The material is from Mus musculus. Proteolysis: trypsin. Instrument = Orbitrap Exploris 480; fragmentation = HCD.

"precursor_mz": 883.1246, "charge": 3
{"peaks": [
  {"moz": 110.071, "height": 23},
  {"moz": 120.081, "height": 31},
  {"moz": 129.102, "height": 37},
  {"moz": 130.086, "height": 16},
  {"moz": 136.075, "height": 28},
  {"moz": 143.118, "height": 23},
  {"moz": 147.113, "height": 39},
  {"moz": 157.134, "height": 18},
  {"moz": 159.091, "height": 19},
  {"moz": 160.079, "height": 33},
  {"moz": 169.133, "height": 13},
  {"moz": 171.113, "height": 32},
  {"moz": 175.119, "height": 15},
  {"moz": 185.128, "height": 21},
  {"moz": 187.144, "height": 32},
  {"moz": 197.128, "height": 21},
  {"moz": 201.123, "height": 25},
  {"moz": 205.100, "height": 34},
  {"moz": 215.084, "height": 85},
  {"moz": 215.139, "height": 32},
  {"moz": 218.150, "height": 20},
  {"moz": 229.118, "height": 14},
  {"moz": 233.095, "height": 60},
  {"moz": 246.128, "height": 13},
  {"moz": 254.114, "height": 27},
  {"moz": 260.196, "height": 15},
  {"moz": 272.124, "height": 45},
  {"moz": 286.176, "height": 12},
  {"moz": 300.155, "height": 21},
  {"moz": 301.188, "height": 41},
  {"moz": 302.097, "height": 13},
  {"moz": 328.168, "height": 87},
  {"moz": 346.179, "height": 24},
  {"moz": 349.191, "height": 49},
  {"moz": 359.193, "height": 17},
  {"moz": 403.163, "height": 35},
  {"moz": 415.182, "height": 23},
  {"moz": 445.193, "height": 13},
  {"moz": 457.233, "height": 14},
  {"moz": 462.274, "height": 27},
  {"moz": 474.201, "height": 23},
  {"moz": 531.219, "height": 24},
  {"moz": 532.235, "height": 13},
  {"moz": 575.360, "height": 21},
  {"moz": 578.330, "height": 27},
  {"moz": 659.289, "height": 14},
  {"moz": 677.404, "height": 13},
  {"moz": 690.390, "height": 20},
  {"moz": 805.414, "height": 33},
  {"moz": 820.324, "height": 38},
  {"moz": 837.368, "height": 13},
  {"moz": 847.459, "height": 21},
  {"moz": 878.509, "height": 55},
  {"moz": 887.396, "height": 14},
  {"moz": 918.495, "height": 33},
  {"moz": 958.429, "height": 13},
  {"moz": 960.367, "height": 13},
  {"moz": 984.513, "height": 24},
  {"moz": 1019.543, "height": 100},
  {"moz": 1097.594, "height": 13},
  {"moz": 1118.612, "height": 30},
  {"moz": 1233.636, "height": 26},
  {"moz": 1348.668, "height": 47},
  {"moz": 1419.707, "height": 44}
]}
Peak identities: 147.113 (y1 +K) | 260.196 (y2 +L) | 847.459 (y8) | 984.513 (y9 +H) | 1097.594 (y10 +L) | 171.113 (b2 +VA) | 129.102 (y1-H2O) | 130.086 (y1-NH3) | 143.118 (a2) | 110.071 (H immonium) | 136.075 (Y immonium)
Plausible peptides:
- VAISTVNMTLEDYLLHGNITSDLK [0.90]
Mods: none | Molecular formula: C116H191N29O39S | Share of listed intensity explained: 15% | Cleavages seen: 6 of 23 | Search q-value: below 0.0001 | Protein match: Protein prune homolog 2 (Prune2, Q52KR3) | Position in protein: 241-264 | Taxon: Mus musculus | Measured neutral mass: 2646.352 Da
Further peaks fit a co-eluting peptide: MTLADDVTLDDLIMAK [z=2] - 218.150 (y2) | 233.095 (b2) | 346.179 (b3) | 349.191 (y3) | 462.274 (y4) | 575.360 (y5) | 690.390 (y6) | 805.414 (y7) | 918.495 (y8) | 1019.543 (y9) | 1118.612 (y10) | 1233.636 (y11) | 1348.668 (y12) | 1419.707 (y13)